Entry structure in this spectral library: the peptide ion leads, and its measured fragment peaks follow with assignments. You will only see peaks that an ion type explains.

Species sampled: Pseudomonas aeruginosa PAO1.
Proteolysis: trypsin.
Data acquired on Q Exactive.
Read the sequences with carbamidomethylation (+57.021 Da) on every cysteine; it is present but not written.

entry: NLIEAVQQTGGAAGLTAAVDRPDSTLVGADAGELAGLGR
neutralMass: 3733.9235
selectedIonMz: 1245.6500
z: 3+
  peak_mz Abundance Annotation
  314.171        17 IEA internal
  341.217        61        b3
  428.212        25 EAVQ internal
  470.259        36        b4
  524.267        18    b5-NH3
  541.297        63        b5
  586.365         6        y6
  623.341        12    b6-NH3
  640.366        43        b6
  697.387         6    y7-H2O
  768.427        13        b7
  843.467        59        y9
  896.483        15        b8
  927.988        17    y19 2+
  958.507         9       y10
  985.495        12    y20 2+
  997.529        12        b9
 1035.033        11    y21 2+
 1070.556        10    y22 2+
 1071.050        15 y22 2+ 13C
 1086.554        21       y12
 1106.074         9    y23 2+
 1156.589        13    y24 2+
 1241.655        36    y26 2+
 1277.184        20    y27 2+
 1341.191        14    y29 2+
 1341.699        36 y29 2+ 13C
 1369.713        54    y30 2+
 1370.205       100 y30 2+ 13C
 1411.733        10 y31-NH3 2+
 1420.233        36    y31 2+
 1475.755        23 y32-NH3 2+
 1484.267        22    y32 2+
 1486.781        39       y16
 1539.781        41 y33-NH3 2+
 1548.290        36    y33 2+
 1548.789        99 y33 2+ 13C
 1597.822        29    y34 2+
 1598.323        72 y34 2+ 13C
 1633.361        11    y35 2+
 1697.860        17    y36 2+
 1698.363        53 y36 2+ 13C
 1854.973        10       y19
Certainty: confident

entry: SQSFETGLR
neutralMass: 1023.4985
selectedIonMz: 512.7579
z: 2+
  peak_mz Abundance Annotation
   84.045         3 imm(E-H2O)
   86.097        11  imm(L/I)
  112.087         1 imm(R-NH3)
  120.081         8    imm(F)
  143.118        10 GL-CO internal
  158.093         1    y1-NH3
  171.113         6 GL internal
  175.119        14        y1
  188.103         6        a2
  198.088         4    b2-H2O
  199.072        19    b2-NH3
  207.112         5 SF-CO internal
  216.098        62        b2
  235.108         5 SF internal
  277.118         1 FE internal
  285.120        10    b3-H2O
  286.103         3    b3-NH3
  303.130         8        b3
  345.226         9        y3
  364.150         1 SFE internal
  429.247         3    y4-NH3
  446.272        29        y4
  460.236         8 y8-H2O 2+
  503.751         1 precursor-H2O 2+
  557.308         5    y5-H2O
  575.315        27        y5
  722.384        29        y6
  791.404         6    y7-H2O
  792.389         1    y7-NH3
  809.417       100        y7
  920.445         8    y8-NH3
Certainty: confident